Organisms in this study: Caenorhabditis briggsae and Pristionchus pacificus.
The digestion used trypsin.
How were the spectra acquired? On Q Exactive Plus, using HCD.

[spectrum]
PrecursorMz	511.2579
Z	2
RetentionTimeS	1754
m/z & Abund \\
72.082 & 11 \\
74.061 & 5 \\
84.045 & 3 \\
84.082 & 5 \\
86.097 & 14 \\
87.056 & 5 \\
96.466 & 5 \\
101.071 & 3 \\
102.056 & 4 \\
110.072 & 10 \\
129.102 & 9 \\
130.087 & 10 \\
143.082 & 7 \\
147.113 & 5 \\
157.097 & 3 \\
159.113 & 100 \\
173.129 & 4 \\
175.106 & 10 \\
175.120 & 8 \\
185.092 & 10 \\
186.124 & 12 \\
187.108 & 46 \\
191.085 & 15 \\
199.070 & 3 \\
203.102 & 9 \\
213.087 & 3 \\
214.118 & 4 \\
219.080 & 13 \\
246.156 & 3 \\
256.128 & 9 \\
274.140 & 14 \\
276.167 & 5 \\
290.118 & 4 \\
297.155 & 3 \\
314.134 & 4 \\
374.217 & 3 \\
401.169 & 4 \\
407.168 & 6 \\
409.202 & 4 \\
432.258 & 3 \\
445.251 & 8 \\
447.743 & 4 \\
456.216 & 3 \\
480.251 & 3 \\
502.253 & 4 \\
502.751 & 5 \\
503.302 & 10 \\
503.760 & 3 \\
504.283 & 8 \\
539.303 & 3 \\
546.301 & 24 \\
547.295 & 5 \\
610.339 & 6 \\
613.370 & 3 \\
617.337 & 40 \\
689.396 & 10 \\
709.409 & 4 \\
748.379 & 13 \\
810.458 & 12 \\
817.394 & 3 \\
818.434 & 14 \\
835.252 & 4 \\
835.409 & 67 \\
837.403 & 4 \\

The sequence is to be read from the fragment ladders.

The precursor, m/z 511.2579 with charge state 2+, has neutral mass 1020.501 Da.

Stepping through the y ions from the C-terminus, beginning from water plus a proton (19.018):
y1 175.120: +156.102 = R
y2 246.156: +71.036 = A
y3 374.217: +128.061 = Q
y4 445.251: +71.034 = A
y5 546.301: +101.050 = T
y6 617.337: +71.036 = A
y7 748.379: +131.042 = M
y8 835.409: +87.030 = S
Gap from the last y ion to MH+: 186.10 = perhaps S + V (order unknown)

b series, reading in from the N-terminus, initial value a proton (1.007):
b2 187.108: +186.101 = perhaps S + V (order unknown)
b3 274.140: +87.032 = S

Reading, N- to C-terminus: <186.101>SMATAQAR (unresolved stretches are given as masses).

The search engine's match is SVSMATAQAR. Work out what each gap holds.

- SV: calculated 186.100, observed 186.101
The whole peptide comes to 1020.502 Da, against 1020.501 measured.

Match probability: 0.99
Fragment annotation:
imm(V) 72.08
imm(T) 74.06
imm(Q-NH3) 84.05
imm(Q) 101.07
a2+ 159.11
y1+ 175.12
b2+ 187.11
int. SM-CO 191.09
int. SM 219.08
y2+ 246.16
b3-H2O+ 256.13
b3+ 274.14
int. SMA 290.12
y3+ 374.22
y8-H2O++ 409.20
y4+ 445.25
parent-H2O++ 502.25
parent-NH3++ 502.75
y5+ 546.30
y6+ 617.34
y7+ 748.38
y8-H2O+ 817.39
y8+ 835.41